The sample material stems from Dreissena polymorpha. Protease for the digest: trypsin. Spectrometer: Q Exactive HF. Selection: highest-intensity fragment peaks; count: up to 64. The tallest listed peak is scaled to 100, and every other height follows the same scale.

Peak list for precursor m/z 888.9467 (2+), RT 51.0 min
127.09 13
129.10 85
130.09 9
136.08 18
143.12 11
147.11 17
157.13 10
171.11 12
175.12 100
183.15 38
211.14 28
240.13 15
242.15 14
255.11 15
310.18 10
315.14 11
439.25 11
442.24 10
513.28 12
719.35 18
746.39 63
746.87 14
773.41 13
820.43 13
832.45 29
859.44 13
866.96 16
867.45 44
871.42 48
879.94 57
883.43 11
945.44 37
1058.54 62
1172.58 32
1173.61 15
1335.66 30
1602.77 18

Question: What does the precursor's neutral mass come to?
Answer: The neutral mass is 1775.879 Da, from (m/z − 1.00728) × 2.

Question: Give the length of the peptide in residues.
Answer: 15 residues.

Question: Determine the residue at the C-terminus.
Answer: Arginine, i.e. R.

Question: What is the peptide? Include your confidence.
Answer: GIDRYNPENLSTLER (prob. 99%)

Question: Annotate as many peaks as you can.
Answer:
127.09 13 ?
129.10 85 ?
130.09 9 ?
136.08 18 imm. Y
143.12 11 a2
147.11 17 ?
157.13 10 ?
171.11 12 b2
175.12 100 y1
183.15 38 ?
211.14 28 ?
240.13 15 ?
242.15 14 ?
255.11 15 ?
310.18 10 ?
315.14 11 ?
439.25 11 ?
442.24 10 b4
513.28 12 ?
719.35 18 b6
746.39 63 y12²⁺
746.87 14 ?
773.41 13 ?
820.43 13 ?
832.45 29 y7
859.44 13 ?
866.96 16 ?
867.45 44 ?
871.42 48 ?
879.94 57 prec-H2O²⁺
883.43 11 ?
945.44 37 b8
1058.54 62 y9
1172.58 32 b10
1173.61 15 ?
1335.66 30 y11
1602.77 18 b14

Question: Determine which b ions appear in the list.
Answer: b2, b4, b6, b8, b10 and b14.

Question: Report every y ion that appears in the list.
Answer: y1, y7, y9, y11 and y12.

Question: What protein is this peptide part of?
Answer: Eukaryotic translation initiation factor 3 subunit K (DPMN_090317, A0A9D4QY44), residues 15 to 29.